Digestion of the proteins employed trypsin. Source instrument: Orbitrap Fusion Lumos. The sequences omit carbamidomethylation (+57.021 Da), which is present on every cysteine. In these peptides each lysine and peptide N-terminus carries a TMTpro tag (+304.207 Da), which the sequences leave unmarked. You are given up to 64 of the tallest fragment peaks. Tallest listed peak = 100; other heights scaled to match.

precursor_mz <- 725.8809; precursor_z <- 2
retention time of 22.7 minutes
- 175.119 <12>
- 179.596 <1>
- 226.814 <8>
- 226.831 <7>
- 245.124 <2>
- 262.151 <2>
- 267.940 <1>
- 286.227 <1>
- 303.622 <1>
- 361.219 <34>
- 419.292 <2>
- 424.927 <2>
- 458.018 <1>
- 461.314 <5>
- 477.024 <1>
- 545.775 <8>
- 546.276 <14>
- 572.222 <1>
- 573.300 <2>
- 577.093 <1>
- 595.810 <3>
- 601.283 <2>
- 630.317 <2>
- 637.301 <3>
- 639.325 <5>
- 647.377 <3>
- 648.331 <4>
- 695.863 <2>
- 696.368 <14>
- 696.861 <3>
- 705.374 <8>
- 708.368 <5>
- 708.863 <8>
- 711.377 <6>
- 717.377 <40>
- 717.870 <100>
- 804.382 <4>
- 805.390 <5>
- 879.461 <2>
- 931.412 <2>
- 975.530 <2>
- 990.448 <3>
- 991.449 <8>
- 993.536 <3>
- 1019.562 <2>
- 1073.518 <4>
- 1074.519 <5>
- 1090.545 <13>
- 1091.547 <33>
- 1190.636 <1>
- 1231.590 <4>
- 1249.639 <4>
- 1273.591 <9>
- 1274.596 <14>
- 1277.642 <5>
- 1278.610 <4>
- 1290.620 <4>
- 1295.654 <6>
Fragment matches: 717.38 = precursor-NH3++ | 361.22 = y3 | 1090.55 = b8 | 175.12 = y1 | 545.78 = b8++ | 461.31 = b1 | 1074.52 = b8-NH3 iso1 | 1073.52 = b8-NH3 | 804.38 = y8 | 990.45 = y10 | 647.38 = b3 | 245.12 = y2-NH3 | 975.53 = b7 | 262.15 = y2 | 573.30 = y5 | 630.32 = y6
Candidate sequences:
1) RGESSGPDVSR (confidence 99%)
Mods: only the fixed ones
Calculated mass: 1449.7497 Da
Intensity explained: 31%
Bonds covered: 8 of 10
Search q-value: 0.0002